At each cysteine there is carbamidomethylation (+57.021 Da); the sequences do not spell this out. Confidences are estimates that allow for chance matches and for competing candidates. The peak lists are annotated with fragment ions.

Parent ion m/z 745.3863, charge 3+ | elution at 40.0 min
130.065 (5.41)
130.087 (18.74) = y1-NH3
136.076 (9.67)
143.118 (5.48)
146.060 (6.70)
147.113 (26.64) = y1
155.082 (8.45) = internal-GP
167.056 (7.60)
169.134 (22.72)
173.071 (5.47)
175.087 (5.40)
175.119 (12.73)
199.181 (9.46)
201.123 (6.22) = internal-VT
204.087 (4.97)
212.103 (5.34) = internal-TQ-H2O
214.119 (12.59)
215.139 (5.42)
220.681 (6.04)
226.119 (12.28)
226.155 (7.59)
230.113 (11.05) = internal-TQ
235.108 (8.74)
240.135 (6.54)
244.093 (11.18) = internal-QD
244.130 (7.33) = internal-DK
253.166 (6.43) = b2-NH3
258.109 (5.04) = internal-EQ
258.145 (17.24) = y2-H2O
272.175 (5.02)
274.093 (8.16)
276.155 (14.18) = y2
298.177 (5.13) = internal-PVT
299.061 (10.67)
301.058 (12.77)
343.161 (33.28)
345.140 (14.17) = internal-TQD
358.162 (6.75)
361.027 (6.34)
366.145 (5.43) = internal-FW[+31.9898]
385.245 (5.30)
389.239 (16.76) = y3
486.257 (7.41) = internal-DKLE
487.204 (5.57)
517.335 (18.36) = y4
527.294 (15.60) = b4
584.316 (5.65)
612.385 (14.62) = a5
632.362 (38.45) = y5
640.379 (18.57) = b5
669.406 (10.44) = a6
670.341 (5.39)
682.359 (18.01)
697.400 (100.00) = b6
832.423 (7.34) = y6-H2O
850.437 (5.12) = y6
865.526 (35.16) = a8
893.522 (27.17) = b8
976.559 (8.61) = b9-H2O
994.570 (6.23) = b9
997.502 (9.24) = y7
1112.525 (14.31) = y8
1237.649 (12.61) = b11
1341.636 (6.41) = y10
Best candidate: LREQLGPVTQDFW[+31.9898]DKLEK [probable]
Modifications: dioxidation on W13
Formula: C100H156N26O32
Theoretical neutral mass: 2233.1379 Da
Mass error: -0.4 ppm
Bond coverage: 13 of 17
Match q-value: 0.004
From protein: Apolipoprotein A-I (APOA1, A0A9L0RR06)
Position in protein: 83-100
Protein's organism: Equus caballus
Residues whose order the peaks leave open: L1-Q4, P7-V8

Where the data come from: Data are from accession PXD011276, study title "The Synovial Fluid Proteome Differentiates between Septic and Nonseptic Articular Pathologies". Sample from Equus caballus. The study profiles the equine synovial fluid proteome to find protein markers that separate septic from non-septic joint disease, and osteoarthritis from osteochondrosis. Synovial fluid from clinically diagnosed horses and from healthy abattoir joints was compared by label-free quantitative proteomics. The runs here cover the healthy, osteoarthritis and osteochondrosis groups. Recorded for this sample: material: synovial fluid; health: osteochondrosis; extract: ProteoMiner low-abundance protein enrichment, on-bead tryptic digest. The digesting enzyme was trypsin. Instrument: Q Exactive.